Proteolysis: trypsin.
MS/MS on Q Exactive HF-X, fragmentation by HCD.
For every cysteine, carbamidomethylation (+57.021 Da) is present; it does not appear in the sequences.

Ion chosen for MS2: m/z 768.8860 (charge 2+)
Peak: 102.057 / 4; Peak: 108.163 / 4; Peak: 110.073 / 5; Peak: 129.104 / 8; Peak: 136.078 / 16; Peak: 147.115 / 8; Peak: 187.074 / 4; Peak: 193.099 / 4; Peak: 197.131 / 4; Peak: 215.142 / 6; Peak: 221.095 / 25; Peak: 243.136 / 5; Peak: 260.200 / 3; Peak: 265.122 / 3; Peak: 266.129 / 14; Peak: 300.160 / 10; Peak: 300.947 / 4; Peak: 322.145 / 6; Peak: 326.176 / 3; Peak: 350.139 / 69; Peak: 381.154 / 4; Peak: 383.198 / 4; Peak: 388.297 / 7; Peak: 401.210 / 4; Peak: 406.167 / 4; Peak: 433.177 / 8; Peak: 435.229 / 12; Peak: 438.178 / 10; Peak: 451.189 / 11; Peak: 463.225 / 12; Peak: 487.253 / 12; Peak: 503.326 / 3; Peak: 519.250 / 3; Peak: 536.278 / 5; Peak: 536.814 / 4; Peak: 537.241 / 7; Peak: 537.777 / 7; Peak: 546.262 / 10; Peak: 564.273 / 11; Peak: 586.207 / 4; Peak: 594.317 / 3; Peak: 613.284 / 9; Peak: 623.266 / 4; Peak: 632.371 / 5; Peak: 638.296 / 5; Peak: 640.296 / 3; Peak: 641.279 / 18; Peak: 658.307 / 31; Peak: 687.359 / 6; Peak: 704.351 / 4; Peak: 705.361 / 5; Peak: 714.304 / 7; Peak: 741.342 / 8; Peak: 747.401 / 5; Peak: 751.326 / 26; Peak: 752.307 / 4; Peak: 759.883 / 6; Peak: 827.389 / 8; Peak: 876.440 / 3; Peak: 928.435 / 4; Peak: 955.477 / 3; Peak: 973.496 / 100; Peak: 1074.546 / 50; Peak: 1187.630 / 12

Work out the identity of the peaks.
{"imm E": 102.057, "y1-H2O": 129.104, "imm Y": 136.078, "y1": 147.115, "internal-GE": 187.074, "a2": 193.099, "internal-IT-H2O": 197.131, "internal-IT": 215.142, "b2": 221.095, "internal-EI": 243.136, "y2": 260.200, "internal-GEI": 300.160, "a3": 322.145, "b3": 350.139, "y3": 388.297, "internal-GEIT": 401.210, "a4": 435.229, "b4": 463.225, "y8^2+": 487.253, "y4": 503.326, "a5": 536.278, "y9^2+": 537.777, "b5-H2O": 546.262, "b5": 564.273, "internal-PEDED": 586.207, "y10^2+": 594.317, "y5": 632.371, "y12^2+": 687.359, "internal-PEDEDK": 714.304, "y6": 747.401, "precursor-H2O^2+": 759.883, "y7": 876.440, "y8-H2O": 955.477, "y8": 973.496, "y9": 1074.546, "y10": 1187.630}

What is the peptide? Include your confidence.
YGEITPEDEDKIK
Conf.: almost certain

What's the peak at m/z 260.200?
The signal at m/z 260.200 corresponds to y2, namely the last 2 residues (IK), charge 1+.

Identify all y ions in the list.
y1, y2, y3, y4, y5, y6, y7, y8, y9, y10 and y12.

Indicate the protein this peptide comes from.
DUF969 domain-containing protein (CKN69_03560, A0A7Z8G699, Carnobacterium divergens), residues 136 to 148 (shared; other genes: 1).